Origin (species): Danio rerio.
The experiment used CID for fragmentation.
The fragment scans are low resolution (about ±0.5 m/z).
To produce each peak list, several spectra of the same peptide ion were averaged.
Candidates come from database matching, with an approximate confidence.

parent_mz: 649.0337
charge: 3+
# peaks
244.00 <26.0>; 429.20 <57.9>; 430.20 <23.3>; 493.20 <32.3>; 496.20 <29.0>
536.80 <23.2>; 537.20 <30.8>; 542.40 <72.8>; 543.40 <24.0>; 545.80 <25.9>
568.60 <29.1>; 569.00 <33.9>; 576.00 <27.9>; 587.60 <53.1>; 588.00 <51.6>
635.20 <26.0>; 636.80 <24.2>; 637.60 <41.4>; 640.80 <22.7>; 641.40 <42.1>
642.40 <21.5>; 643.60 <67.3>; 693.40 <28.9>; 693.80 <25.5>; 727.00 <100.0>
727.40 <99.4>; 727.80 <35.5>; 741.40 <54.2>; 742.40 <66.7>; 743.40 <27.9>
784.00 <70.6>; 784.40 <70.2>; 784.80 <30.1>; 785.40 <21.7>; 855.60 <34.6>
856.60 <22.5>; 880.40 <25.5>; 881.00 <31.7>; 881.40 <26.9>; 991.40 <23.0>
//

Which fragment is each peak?
- y2 +PK, 244.00
- y4 +GK, 429.20
- y5 +L, 542.40
- y6 +V, 641.40
- y7 +T, 742.40
- y8 +L, 855.60
- y14^2, 727.00
- y15^2 +N, 784.00
- y16^3 +H, 569.00
- y17^2 +G, 881.00
- y17^3, 587.60
- b5, 493.20
- b10, 991.40
- b10^2, 496.20
- b11^2 +V, 545.80
- b11-18^2, 536.80
- b14-18^2, 693.40
- y4 13C, 430.20
- y5 13C, 543.40
- y6 13C, 642.40
- y7 13C, 743.40
- y8 13C, 856.60

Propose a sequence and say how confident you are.
ALGHNPTNADVLTVLGKPK
Estimated probability: 99%

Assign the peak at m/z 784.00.
The ion observed at m/z 784.00 is y15^2. It represents the last 15 residues (NPTNADVLTVLGKPK), charge 2+.

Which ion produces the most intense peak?
m/z 727.00: y14^2, the last 14 residues (PTNADVLTVLGKPK), charge 2+.